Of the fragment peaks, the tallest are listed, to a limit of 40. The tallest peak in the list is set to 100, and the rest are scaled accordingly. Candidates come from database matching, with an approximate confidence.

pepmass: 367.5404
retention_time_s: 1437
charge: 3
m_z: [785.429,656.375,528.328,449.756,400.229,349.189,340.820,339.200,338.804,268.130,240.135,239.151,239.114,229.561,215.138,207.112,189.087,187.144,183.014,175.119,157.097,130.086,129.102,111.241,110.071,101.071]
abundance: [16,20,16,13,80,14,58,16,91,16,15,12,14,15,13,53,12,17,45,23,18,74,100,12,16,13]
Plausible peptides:
1) TTLEQKPQR, almost certain, 99%
Precursor mass error: +0.7 ppm
Share of listed intensity explained: 23%
Bond coverage: 6 of 8
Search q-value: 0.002
Protein match: Iron(III) ABC transporter, periplasmic iron-compound-binding protein (VC_A0227, Q9KMU2)
Residues: 62-70
Neutral mass: 1099.599 Da
Stretches of unproven order: P7-Q8
Fragment matches:
101.071 → Q immonium
175.119 → y1
400.229 → y3
449.756 → y7++
528.328 → y4
656.375 → y5
785.429 → y6

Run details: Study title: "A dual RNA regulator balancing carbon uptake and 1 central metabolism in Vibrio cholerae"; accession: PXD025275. Sample organism: Vibrio cholerae O1 biovar El Tor str. N16961. Sample details: material: cell lysate immunoprecipitate; genotype: wild type with empty vector control; treatment: anti-FLAG pull-down; medium: LB; time: mid-log phase. The digestion used trypsin. Recorded with HCD fragmentation (instrument: Q Exactive Plus).